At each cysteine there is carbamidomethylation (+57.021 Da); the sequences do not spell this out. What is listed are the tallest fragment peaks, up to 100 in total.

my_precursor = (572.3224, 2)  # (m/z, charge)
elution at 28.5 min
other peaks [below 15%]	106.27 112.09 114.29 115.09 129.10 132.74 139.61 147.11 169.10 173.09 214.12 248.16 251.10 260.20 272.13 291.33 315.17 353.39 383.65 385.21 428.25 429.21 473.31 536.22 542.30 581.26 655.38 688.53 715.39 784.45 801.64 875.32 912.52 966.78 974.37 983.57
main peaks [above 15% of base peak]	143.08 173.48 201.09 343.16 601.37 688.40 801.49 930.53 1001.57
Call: AAAEISQNVLK
Conf.: 0.99
Modifications: none | Molecular formula: C49H86N14O17 | Calculated monoisotopic mass: 1142.6295 Da | Precursor error: +0.6 ppm | Protein's organism: Schizosaccharomyces japonicus | Observed mass: 1142.630 Da | Order not shown by the fragments: N8-V9
Explained peaks:
ion	m/z
y1	147.11
y2	260.20
y4	473.31
y5	601.37
y6	688.40
y7	801.49
y8	930.53
y9	1001.57
b2	143.08
b3	214.12
b4	343.16
y1-H2O	129.10
y7-NH3	784.45
y8-H2O	912.52
a2	115.09
a4	315.17
int(AE-CO)	173.09
int(AE)	201.09
int(AAE)	272.13
int(SQNV)	429.21

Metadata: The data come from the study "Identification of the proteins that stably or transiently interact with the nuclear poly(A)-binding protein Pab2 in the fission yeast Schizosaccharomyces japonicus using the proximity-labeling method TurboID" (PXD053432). The specimen is from Schizosaccharomyces japonicus. Cleaved with trypsin. Measured on Orbitrap Fusion (HCD).